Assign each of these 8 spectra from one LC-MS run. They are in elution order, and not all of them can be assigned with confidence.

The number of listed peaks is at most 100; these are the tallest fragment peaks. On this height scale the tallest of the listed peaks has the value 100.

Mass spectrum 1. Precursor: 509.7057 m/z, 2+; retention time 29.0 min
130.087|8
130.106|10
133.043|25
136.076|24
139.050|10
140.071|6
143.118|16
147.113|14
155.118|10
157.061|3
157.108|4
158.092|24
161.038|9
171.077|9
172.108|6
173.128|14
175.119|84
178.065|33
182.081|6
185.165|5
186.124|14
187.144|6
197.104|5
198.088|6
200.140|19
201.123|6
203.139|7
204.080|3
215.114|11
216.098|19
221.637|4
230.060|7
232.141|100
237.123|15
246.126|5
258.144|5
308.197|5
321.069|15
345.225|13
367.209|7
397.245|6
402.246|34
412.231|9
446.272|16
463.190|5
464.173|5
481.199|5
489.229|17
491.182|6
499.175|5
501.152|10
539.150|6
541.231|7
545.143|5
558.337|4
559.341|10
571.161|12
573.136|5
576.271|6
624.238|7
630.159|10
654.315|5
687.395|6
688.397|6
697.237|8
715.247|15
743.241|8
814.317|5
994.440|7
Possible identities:
1. C[+57.0215]C[+57.0215]LDGLTR and an aluminium ion in place of three protons (+23.958 Da), position not fixed by the fragments - 90%
Identified fragments: y(1) 175.119, a(1) 133.043, y(1)-NH3 158.092, y(4) 446.272, a(6) 715.247, b(2) 321.069, b(5) 630.159, b(6) 743.241, a(4) 545.143, b(4) 573.136, y(1)-H2O 157.108

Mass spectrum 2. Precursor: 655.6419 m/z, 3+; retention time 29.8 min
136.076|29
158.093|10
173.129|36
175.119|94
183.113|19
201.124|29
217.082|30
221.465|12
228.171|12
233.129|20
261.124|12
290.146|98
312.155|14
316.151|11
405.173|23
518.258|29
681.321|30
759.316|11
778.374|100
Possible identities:
1. ISEVKEEQEDPYLN[+0.9840]DR - 90%
Precursor error: +1.4 ppm | Bond coverage: 7 of 15
Identified fragments: y(6) 778.374, y(2) 290.146, y(1) 175.119, a(2) 173.129, SE internal 217.082, y(5) 681.321, immonium Y 136.076, y(4) 518.258, b(2) 201.124, y(3) 405.173, PY-CO internal 233.129, b(2)-H2O 183.113, b(3)-H2O 312.155, VK internal 228.171, PY internal 261.124, SEV internal 316.151, y(1)-NH3 158.093

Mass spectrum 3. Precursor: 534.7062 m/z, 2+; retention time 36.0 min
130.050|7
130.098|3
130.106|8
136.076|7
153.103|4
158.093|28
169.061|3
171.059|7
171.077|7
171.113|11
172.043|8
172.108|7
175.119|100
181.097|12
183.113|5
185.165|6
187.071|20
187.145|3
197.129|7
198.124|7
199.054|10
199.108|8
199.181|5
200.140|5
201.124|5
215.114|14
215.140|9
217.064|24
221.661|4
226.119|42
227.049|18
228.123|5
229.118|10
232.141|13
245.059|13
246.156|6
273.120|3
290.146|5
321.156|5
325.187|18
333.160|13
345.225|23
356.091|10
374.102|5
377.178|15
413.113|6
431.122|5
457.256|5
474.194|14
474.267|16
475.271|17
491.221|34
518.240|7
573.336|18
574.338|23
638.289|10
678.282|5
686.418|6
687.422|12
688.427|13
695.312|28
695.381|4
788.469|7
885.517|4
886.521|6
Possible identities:
1. C[+39.9949]TEGFNSDR - 75%
Identified fragments: y(1) 175.119, y(4) 491.221, y(6) 695.312, y(1)-NH3 158.093, a(2) 217.064, EG internal 187.071, b(2)-H2O 227.049, y(3) 377.178, y(4)-NH3 474.194, b(2) 245.059, y(5) 638.289, b(3)-H2O 356.091, b(4)-H2O 413.113, y(2) 290.146, b(4) 431.122, y(6)-NH3 678.282, b(3) 374.102, y(2)-NH3 273.120, EG-H2O internal 169.061

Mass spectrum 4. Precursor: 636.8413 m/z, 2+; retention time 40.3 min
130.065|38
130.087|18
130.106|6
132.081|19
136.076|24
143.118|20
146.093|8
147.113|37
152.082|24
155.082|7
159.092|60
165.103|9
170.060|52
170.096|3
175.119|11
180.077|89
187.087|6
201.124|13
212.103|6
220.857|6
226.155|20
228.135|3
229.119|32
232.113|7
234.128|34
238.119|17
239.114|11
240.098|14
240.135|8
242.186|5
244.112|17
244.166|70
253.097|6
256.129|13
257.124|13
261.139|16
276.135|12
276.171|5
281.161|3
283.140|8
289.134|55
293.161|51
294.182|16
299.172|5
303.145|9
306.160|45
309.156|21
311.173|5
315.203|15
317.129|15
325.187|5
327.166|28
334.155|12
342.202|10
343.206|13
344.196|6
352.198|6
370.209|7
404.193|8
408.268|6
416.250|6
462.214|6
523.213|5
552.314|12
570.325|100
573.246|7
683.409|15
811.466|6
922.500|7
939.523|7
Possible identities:
1. WFQQIPGTAPK - 99%
Precursor error: +1.4 ppm | Bond coverage: 8 of 10
Identified fragments: y(6) 570.325, y(2) 244.166, immonium W 159.092, a(2) 306.160, y(1) 147.113, PGTA internal 327.166, y(2)-H2O 226.155, y(1)-NH3 130.087, PGT-H2O internal 238.119, y(3) 315.203, y(7) 683.409, PGT internal 256.129, b(2) 334.155, y(6)-H2O 552.314, FQQ internal 404.193, QQI internal 370.209, y(9) 939.523, y(9)-NH3 922.500, b(4)-NH3 573.246, y(8) 811.466, b(3) 462.214, y(4) 416.250, y(5)-H2O++ 228.135

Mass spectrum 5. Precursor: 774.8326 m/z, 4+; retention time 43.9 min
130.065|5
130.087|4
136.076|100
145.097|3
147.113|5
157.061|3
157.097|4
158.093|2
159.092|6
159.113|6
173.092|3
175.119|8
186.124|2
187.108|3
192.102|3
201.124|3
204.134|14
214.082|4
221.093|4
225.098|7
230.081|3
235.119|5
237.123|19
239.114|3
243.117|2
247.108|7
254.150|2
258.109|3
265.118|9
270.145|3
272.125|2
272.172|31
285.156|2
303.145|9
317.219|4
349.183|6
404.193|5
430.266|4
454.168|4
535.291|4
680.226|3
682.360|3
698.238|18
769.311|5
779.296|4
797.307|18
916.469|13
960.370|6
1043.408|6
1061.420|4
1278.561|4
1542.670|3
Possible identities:
1. HSGGDEDVYTYGSSVTYSC[+57.0215]DPHFSMIGK - 75%
Identified fragments: immonium Y 136.076, YT-CO internal 237.123, b(7) 698.238, b(8) 797.307, y(2) 204.134, y(8) 916.469, YT internal 265.118, YT-H2O internal 247.108, b(2) 225.098, b(10)-H2O 1043.408, b(9) 960.370, y(3)++ 159.113, y(1) 147.113, a(8) 769.311, PH internal 235.119, y(5) 535.291, y(1)-NH3 130.087, y(3) 317.219, b(8)-H2O 779.296, b(5) 454.168, b(10) 1061.420, YG internal 221.093, y(11) 1278.561, VT internal 201.124, b(7)-H2O 680.226, y(6) 682.360, y(2)-NH3 187.108, y(13) 1542.670, y(2)-H2O 186.124

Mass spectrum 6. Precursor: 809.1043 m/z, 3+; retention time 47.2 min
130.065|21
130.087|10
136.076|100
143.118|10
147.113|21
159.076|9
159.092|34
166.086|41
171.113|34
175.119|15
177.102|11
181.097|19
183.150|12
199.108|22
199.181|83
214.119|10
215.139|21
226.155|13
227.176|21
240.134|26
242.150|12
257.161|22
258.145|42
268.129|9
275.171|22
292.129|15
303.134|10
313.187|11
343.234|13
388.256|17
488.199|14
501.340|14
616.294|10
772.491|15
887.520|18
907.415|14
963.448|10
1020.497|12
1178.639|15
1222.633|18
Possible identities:
1. LIPTSSDKYQIYQDGTLLIQK picked at isotope +1 - 80%
2. LIPTSSDKYQ[+0.9840]IYQDGTLLIQK - 5%
Deamidation and a 13C precursor both add about 1 Da.
Identified fragments, taking the likeliest candidate: immonium Y 136.076, a(2) 199.181, y(2)-NH3 258.145, PT-CO internal 171.113, y(2) 275.171, PT internal 199.108, y(2)-H2O 257.161, y(1) 147.113, TL internal 215.139, b(2) 227.176, PT-H2O internal 181.097, y(8) 887.520, y(3) 388.256, y(10) 1178.639, YQ internal 292.129, y(7) 772.491, PTSSD internal 488.199, y(4) 501.340, QI internal 242.150, y(1)-NH3 130.087, PTSSDK internal 616.294, GT internal 159.076

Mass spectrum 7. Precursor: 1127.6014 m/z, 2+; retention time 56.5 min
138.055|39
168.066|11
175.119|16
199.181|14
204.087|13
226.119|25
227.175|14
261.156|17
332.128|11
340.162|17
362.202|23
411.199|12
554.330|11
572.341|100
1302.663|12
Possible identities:
1. LLNSPQNALGTWGESIPLTNK picked at isotope +1 - 90%
Bond coverage: 5 of 20
Identified fragments: y(5) 572.341, PQ internal 226.119, y(3) 362.202, PQN internal 340.162, y(2) 261.156, b(2) 227.175, a(2) 199.181, y(12) 1302.663, PQNA internal 411.199, y(5)-H2O 554.330

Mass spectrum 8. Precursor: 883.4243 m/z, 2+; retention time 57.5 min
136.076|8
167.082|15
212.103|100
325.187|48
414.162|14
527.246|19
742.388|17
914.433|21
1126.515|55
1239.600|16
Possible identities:
1. SDPNIIPDGDFSSFVR - 90%
Precursor error: +1.2 ppm | Bond coverage: 5 of 15
Identified fragments: PN internal 212.103, y(10) 1126.515, PNI internal 325.187, y(8) 914.433, b(5) 527.246, y(6) 742.388, y(11) 1239.600, b(4) 414.162

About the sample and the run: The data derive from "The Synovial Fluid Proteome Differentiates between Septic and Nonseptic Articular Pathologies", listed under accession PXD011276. The sample was sourced from Equus caballus. Synovial fluid treated with hyaluronidase, low-abundance proteins enriched with ProteoMiner beads, on-bead trypsin digestion with RapiGest; nano-LC C18 2 h gradient, Q Exactive HF positive DDA top12 HCD; Progenesis QI label-free quantification. Conditions of this sample: material: synovial fluid; health: osteoarthritis; extract: ProteoMiner low-abundance protein enrichment, on-bead tryptic digest. Protein digestion was performed with trypsin.